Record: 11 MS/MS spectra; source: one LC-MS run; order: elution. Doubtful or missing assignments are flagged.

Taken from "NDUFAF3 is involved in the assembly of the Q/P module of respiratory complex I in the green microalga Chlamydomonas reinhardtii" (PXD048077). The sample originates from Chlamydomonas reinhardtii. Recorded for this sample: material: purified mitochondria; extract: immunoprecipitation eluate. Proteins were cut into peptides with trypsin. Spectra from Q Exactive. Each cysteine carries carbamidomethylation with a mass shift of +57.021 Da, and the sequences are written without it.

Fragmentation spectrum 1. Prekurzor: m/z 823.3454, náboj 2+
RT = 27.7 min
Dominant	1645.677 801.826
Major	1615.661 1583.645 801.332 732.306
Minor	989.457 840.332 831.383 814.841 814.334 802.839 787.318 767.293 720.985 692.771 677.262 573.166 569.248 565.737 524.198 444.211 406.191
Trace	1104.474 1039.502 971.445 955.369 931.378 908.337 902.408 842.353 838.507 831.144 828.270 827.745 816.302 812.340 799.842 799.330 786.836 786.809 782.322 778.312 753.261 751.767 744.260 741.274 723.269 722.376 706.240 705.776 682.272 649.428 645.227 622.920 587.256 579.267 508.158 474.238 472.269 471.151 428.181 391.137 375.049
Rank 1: SLTSEDSAVYYCAR with an aluminium ion in place of three protons (+23.958 Da); the site is not settled [fairly high]
Peaks accounted for:
* 406.191 = y_3
* 569.248 = y_4
* 732.306 = y_5
* 831.383 = y_6
* 902.408 = y_7
* 989.457 = y_8
* 1104.474 = y_9
* 723.269 = y_12++
* 744.260 = b_7
* 971.445 = y_8-H2O
* 524.198 = b_5-H2O
* 814.334 = parent-H2O++
* 814.841 = parent-NH3++
* 1645.677 = parent

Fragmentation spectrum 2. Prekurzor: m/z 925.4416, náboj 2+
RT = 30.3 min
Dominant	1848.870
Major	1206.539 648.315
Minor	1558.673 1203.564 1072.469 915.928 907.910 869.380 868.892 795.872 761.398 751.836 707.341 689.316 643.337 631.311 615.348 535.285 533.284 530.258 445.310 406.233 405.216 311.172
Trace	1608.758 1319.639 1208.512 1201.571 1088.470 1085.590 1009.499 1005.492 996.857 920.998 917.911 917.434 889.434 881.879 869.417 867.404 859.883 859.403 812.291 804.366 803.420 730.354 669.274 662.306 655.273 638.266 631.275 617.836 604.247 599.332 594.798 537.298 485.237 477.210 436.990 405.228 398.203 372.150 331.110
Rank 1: IQSSGGLSDDQIN(+0.98)QMVR isolated at M+1 [fairly high]
Calculated mass: 1847.8683 Da | Organism: Chlamydomonas reinhardtii
Peaks accounted for:
* 405.228 = y_3
* 533.284 = y_4
* 648.315 = y_5
* 761.398 = y_6
* 1206.539 = y_10
* 1319.639 = y_11
* 804.366 = y_15++
* 530.258 = b_6
* 643.337 = b_7
* 1088.470 = b_11
* 1201.571 = b_12
* 631.275 = y_5-NH3
* 751.836 = y_14-H2O++
* 795.872 = y_15-NH3++
* 859.403 = y_16-H2O++
* 859.883 = y_16-NH3++
* 311.172 = b_3-H2O
* 398.203 = b_4-H2O
* 1558.673 = b_15-NH3
* 615.348 = a_7
* 915.928 = parent-H2O++
* 1848.870 = parent
* 485.237 = QIN(+0.98)Q internal

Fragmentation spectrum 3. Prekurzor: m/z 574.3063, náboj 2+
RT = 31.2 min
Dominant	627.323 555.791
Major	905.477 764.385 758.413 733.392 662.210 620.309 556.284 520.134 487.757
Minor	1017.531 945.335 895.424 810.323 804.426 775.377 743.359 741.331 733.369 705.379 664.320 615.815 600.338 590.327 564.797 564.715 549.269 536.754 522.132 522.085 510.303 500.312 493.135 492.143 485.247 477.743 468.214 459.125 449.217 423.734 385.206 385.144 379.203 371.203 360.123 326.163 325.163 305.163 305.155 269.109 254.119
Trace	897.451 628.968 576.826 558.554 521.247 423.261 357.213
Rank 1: EITALAPSAM(+15.99)K [medium]; or EITALAP(+15.99)SAMK [very low]
Peaks accounted for, taking the likeliest candidate:
* 549.269 = y_5
* 620.309 = y_6
* 733.392 = y_7
* 804.426 = y_8
* 905.477 = y_9

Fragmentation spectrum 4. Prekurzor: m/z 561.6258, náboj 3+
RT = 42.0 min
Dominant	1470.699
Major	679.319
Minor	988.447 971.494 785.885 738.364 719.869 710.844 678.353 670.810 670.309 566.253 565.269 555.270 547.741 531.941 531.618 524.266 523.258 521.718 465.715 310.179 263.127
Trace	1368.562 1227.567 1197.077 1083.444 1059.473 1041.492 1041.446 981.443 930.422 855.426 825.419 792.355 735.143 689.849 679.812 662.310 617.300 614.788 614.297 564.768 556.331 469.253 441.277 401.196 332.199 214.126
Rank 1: LVLEVAQHMGDN(+0.98)TVR [low]
Peaks accounted for:
* 662.310 = y_6
* 930.422 = y_8
* 465.715 = y_8++
* 614.788 = y_11++
* 679.319 = y_12++
* 1470.699 = y_13
* 1041.446 = y_9-NH3
* 670.309 = y_12-H2O++
* 670.810 = y_12-NH3++

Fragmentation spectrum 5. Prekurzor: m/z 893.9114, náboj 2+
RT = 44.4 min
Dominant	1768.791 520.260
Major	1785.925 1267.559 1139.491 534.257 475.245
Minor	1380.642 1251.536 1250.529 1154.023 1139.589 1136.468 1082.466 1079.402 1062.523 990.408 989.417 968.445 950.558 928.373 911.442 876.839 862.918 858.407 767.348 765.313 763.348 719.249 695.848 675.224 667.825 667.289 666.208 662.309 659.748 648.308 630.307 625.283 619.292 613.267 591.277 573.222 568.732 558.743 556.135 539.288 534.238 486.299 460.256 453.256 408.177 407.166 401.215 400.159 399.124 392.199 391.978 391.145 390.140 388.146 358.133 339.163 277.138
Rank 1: QFMIQGGDFTAGN(+0.98)GTGGK [fairly high]
Calculated mass: 1785.7992 Da | Organism: Chlamydomonas reinhardtii
Peaks accounted for:
* 534.257 = y_6
* 591.277 = y_7
* 662.309 = y_8
* 763.348 = y_9
* 1082.466 = y_12
* 1139.491 = y_13
* 1267.559 = y_14
* 1380.642 = y_15
* 520.260 = b_4
* 648.308 = b_5
* 401.215 = y_5-H2O
* 1250.529 = y_14-NH3
* 625.283 = y_14-H2O++
* 630.307 = b_5-H2O
* 358.133 = QGGD internal
* 392.199 = FMI internal

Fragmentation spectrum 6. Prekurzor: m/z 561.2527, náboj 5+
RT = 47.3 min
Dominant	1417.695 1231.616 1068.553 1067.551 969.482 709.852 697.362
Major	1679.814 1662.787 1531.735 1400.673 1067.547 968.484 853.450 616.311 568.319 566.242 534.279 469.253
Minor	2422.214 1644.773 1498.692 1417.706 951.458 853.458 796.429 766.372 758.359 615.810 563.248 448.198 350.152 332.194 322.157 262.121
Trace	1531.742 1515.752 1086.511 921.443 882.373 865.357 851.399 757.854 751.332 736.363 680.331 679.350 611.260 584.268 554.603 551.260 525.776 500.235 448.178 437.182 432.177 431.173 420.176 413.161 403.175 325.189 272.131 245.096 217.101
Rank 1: QRGAPAQELMMGPDAAN(+0.98)GGGGGGGGTGDDAK isolated at M+1 [very low]; or QRGAPAQELMMGPDAANGGGGGGGGTGDDAK isolated at M+2 [very low]
Peaks accounted for, taking the likeliest candidate:
* 448.198 = y_4
* 431.173 = y_4-NH3
* 437.182 = y_11-H2O++

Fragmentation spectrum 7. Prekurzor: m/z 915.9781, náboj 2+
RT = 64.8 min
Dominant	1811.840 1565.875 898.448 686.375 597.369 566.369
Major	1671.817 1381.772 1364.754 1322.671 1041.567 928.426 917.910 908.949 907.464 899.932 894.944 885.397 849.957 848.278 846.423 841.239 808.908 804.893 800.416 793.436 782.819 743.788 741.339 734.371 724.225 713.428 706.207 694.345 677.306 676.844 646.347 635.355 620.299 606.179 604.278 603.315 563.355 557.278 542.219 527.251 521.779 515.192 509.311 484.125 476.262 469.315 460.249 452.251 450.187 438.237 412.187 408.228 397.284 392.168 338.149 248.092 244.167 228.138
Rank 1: TIDDLKNQILNLTTDN [high]
Calculated mass: 1829.9371 Da | Organism: Homo sapiens
Peaks accounted for:
* 248.092 = y_2
* 450.187 = y_4
* 677.306 = y_6
* 808.908 = y_14++
* 686.375 = b_6
* 800.416 = b_7
* 1041.567 = b_9
* 1381.772 = b_12
* 849.957 = b_15++
* 1364.754 = b_12-NH3
* 1565.875 = b_14-H2O
* 907.464 = parent-NH3++

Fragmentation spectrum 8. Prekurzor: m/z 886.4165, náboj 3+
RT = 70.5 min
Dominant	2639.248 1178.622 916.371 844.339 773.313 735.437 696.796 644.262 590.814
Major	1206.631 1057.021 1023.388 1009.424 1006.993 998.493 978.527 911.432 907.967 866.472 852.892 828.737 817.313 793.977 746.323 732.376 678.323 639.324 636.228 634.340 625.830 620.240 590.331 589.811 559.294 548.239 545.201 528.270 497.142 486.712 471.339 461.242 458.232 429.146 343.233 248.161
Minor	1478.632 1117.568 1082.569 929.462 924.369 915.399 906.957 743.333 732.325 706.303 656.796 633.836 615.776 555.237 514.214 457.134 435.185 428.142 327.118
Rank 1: N(+0.98)GDAWVEAAGQQYSPSQMGAFVLTK isolated at M+1 [fairly high]
Calculated mass: 2655.2275 Da | Organism: Chlamydomonas reinhardtii
Peaks accounted for:
* 248.161 = y_2
* 735.437 = y_7
* 866.472 = y_8
* 1178.622 = y_11
* 589.811 = y_11++
* 906.957 = y_17++
* 1006.993 = y_19++
* 828.737 = y_23+++
* 545.201 = b_5
* 644.262 = b_6
* 773.313 = b_7
* 844.339 = b_8
* 915.399 = b_9
* 1478.632 = b_14
* 343.233 = y_3-H2O
* 998.493 = y_19-NH3++
* 435.185 = YSPS internal

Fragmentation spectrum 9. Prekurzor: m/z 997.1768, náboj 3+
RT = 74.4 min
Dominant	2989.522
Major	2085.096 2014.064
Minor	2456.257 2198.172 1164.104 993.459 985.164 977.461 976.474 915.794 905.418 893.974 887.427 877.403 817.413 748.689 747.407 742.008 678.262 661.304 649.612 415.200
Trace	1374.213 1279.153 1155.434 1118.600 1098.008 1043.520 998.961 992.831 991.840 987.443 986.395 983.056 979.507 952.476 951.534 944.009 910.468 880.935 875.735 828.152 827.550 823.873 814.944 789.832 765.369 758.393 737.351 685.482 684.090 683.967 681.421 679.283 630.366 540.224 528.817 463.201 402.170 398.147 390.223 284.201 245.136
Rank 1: MISTTEEIAQVGTISAN(+0.98)GEREIGELIAR [medium]
Peaks accounted for:
* 528.817 = y_9++
* 758.393 = y_14++
* 814.944 = y_15++
* 893.974 = y_17++
* 2014.064 = y_19
* 2085.096 = y_20
* 2198.172 = y_21
* 1164.104 = y_22++
* 2456.257 = y_23
* 1279.153 = y_24++
* 245.136 = b_2
* 905.418 = b_8
* 976.474 = b_9
* 415.200 = b_4-H2O
* 887.427 = b_8-H2O
* 2989.522 = parent

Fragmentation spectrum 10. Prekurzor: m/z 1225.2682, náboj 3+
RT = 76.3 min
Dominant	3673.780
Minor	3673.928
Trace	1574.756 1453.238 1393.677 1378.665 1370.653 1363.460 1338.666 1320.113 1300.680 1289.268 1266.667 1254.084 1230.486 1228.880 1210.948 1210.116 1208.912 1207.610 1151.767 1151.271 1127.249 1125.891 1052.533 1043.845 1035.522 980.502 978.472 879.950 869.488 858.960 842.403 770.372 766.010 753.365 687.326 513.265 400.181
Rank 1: (+42.01)-AANTEQLTEEQIAEFKEAFALFDKDGDGTITTK [very low]
Peaks accounted for:
* 1035.522 = y_10
* 1052.533 = y_19++
* 1125.891 = y_30+++
* 400.181 = b_4
* 770.372 = b_7
* 1370.653 = b_12
* 1320.113 = b_23++
* 1393.677 = y_13-NH3
* 1254.084 = b_22-NH3++
* 3673.780 = parent

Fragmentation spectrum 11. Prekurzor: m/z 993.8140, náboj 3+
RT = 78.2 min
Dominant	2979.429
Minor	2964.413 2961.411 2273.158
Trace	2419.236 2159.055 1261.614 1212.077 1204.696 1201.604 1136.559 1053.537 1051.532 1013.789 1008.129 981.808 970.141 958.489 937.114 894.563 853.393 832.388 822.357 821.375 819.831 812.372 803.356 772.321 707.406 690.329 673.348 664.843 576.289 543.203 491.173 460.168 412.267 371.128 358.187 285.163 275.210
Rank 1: ATN(+0.98)GDTFLGGEDFDNTILNYLVGEFKK [medium]
Peaks accounted for:
* 275.210 = y_2
* 707.406 = y_6
* 958.489 = y_16++
* 1051.532 = y_18++
* 2159.055 = y_19
* 1136.559 = y_20++
* 2419.236 = y_21
* 970.141 = y_26+++
* 460.168 = b_5
* 821.375 = b_8
* 1201.604 = y_21-NH3++
* 543.203 = b_6-H2O
* 803.356 = b_8-H2O
* 2979.429 = parent